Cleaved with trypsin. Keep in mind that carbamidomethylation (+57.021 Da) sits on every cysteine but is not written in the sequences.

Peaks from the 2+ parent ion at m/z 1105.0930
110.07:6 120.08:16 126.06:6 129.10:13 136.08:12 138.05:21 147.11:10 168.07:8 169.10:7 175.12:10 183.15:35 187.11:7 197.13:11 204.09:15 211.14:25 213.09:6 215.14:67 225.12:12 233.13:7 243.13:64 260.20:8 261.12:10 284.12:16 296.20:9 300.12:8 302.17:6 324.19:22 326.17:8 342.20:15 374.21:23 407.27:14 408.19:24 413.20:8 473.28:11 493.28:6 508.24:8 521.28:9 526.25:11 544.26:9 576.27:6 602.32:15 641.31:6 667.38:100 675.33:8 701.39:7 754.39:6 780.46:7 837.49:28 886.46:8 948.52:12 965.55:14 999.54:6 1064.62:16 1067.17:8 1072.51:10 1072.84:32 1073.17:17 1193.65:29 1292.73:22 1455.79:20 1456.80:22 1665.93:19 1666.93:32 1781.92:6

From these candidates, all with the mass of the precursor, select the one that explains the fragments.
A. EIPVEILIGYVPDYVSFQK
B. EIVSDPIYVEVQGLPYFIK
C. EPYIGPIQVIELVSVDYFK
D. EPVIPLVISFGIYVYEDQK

Answer: B (EIVSDPIYVEVQGLPYFIK).

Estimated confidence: 0.99
Fragment matches: Imm-F = 120.08; y1-H2O = 129.10; Imm-Y = 136.08; y1 = 147.11; int VS-H2O = 169.10; int PI-CO = 183.15; int VS = 187.11; int PI = 211.14; int DP = 213.09; a2 = 215.14; b2-H2O = 225.12; int PY-CO = 233.13; b2 = 243.13; y2 = 260.20; int PY = 261.12; int SDP = 300.12; b3-H2O = 324.19; int DPI = 326.17; b3 = 342.20; int PIY = 374.21; y3 = 407.27; int PYF = 408.19; int SDPI = 413.20; int PIYV = 473.28; int LPYF = 521.28; b5-H2O = 526.25; b5 = 544.26; int PIYVE = 602.32; b6 = 641.31; y5 = 667.38; int PIYVEV = 701.39; b7 = 754.39; y6 = 780.46; y7 = 837.49; y8-NH3 = 948.52; y8 = 965.55; y9 = 1064.62; y10 = 1193.65; y11 = 1292.73; y12 = 1455.79; y12 isotope = 1456.80; y14 = 1665.93; y14 isotope = 1666.93